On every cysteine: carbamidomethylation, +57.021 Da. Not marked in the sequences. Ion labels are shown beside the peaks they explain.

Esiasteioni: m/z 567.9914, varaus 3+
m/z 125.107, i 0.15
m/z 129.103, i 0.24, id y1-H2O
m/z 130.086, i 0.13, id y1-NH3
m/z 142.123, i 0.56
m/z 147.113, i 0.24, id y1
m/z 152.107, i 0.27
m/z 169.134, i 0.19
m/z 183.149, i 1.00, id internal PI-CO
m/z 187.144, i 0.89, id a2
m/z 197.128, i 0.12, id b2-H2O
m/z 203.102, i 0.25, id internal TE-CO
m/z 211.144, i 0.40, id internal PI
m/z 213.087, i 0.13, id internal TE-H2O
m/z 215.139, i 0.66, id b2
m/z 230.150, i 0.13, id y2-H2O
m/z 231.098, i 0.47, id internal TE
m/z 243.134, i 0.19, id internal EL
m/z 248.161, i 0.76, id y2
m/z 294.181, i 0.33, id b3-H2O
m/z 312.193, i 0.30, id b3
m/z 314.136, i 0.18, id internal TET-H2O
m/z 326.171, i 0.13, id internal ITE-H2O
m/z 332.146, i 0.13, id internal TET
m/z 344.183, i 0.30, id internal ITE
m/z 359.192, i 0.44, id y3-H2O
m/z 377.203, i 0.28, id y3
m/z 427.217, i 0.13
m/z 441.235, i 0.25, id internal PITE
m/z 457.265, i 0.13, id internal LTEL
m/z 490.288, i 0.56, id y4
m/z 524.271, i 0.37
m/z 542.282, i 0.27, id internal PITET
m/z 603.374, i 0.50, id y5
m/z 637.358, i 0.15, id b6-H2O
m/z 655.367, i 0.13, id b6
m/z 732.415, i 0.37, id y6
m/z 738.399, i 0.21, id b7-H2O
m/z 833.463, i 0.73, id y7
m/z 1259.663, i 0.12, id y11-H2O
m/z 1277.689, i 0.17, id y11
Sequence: LTPITETLTELLETK
Reliability: 99%
Runners-up: none close
Modifications: none
Elemental formula: C76H132N16O27
Share of listed intensity explained: 87%
Bonds covered: 11 of 14
Source protein: DUF3516 domain-containing protein (OGH68_04570, A0ABY6I1G1)
Residues: 233-247
Protein's organism: Streptomyces peucetius
Observed mass: 1700.952 Da
Residues whose order the peaks leave open: L1-T2, T5-E6, T7-L8

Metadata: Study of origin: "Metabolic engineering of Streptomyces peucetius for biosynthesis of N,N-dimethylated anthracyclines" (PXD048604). This sample is of Streptomyces peucetius subsp. caesius origin. Digestion was done with trypsin. Run on Q Exactive HF, fragmented with HCD.